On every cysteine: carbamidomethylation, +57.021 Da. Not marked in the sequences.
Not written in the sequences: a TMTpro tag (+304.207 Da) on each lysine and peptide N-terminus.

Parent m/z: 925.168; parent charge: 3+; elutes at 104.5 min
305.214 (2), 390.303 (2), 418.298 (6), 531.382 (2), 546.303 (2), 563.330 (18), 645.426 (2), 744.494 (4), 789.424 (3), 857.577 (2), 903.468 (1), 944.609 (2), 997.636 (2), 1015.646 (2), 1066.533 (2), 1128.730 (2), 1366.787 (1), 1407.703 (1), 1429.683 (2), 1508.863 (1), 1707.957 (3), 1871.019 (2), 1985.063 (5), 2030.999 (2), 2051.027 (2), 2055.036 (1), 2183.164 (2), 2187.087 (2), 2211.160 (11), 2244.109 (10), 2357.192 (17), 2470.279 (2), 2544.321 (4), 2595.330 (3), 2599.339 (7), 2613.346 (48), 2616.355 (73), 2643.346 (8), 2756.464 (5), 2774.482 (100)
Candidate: ILGGVISAISEAAAQYNPEPPPPR with a sodium ion in place of a proton (+21.982 Da) (unlocalised)
Estimated probability: 0.90
Also possible: none found
Neutral mass: 2772.482 Da
Identified fragments: 305.214 -> tag ion | 390.303 -> a1 | 418.298 -> b1 | 531.382 -> b2 | 546.303 -> y5-NH3 | 563.330 -> y5 | 645.426 -> b4 | 744.494 -> b5 | 789.424 -> y7 | 857.577 -> b6 | 903.468 -> y8 | 944.609 -> b7 | 997.636 -> b8-H2O | 1015.646 -> b8 | 1066.533 -> y9 | 1128.730 -> b9 | 1366.787 -> b11 | 1407.703 -> y13 | 1508.863 -> b13 | 1707.957 -> b15 | 1871.019 -> b16 | 1985.063 -> b17 | 2183.164 -> a19 | 2211.160 -> b19

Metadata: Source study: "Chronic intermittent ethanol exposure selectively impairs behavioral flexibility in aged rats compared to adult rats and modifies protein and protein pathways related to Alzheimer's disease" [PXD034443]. The material is from Rattus norvegicus. enzyme=trypsin. The spectra were recorded on Q Exactive HF.